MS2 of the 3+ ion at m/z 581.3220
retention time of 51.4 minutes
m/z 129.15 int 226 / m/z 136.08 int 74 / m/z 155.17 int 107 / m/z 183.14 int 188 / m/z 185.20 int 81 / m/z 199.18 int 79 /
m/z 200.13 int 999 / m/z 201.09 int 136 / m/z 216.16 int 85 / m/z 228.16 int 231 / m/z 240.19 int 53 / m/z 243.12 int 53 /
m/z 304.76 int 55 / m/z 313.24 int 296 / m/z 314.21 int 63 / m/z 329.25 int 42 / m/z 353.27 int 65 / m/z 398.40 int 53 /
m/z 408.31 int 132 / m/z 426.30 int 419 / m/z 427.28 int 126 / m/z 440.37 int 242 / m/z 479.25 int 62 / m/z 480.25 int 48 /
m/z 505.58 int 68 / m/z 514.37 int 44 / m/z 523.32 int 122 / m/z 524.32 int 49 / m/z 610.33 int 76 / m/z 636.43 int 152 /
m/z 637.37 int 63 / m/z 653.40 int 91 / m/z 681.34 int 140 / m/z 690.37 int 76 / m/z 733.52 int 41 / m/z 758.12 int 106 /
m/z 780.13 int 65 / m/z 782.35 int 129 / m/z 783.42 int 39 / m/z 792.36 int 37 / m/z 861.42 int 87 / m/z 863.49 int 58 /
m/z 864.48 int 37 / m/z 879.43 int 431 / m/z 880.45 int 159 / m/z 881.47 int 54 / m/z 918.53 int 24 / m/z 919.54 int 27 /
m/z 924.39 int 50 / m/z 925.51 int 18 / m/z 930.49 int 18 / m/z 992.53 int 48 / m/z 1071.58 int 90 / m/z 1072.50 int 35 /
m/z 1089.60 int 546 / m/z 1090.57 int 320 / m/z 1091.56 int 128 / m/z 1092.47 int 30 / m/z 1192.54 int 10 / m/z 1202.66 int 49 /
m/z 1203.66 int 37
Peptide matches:
  NLPSKIPLPTAMTSGSK	0.99
Elemental formula: C76H132N20O24S | Calculated mass: 1740.9444 Da | Mass error: -0.1 ppm | Cleavages seen: 9 of 16 | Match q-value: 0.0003 | Protein: Transmembrane protein 131 (TMEM131, Q92545) | Position in protein: 1500-1516 | Precursor neutral mass: 1740.944 Da | Residues the ladder does not order: N1-L2, P3-K5, T13-K17
Marked peaks: 129.15: y1-H2O, 200.13: a2, 216.16: y2-H2O, 228.16: b2, 240.19: y5^2, 440.37: y9^2, 479.25: y5, 523.32: b5-NH3, 524.32: b5-NH3 isotope, 610.33: y6, 636.43: b6-NH3, 637.37: b6-NH3 isotope, 653.40: b6, 681.34: y7, 733.52: b7-NH3, 758.12: y15^2, 782.35: y8, 783.42: y8 isotope, 861.42: y9-H2O, 863.49: b8, 864.48: b8 isotope, 879.43: y9, 880.45: y9 isotope, 992.53: y10, 1071.58: y11-H2O, 1089.60: y11, 1090.57: y11 isotope, 1202.66: y12, 1203.66: y12 isotope

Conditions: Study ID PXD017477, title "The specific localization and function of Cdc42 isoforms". The sample was obtained from Homo sapiens. Sample details: strain: HEK; material: cell lysate; extract: GFP-Trap immunoprecipitation, on-bead trypsin/LysC digest; time: 2 days after transfection. Digestion protease: trypsin. Setup: Orbitrap Fusion, HCD. Fragments were measured at unit resolution, so match them within 0.5 m/z.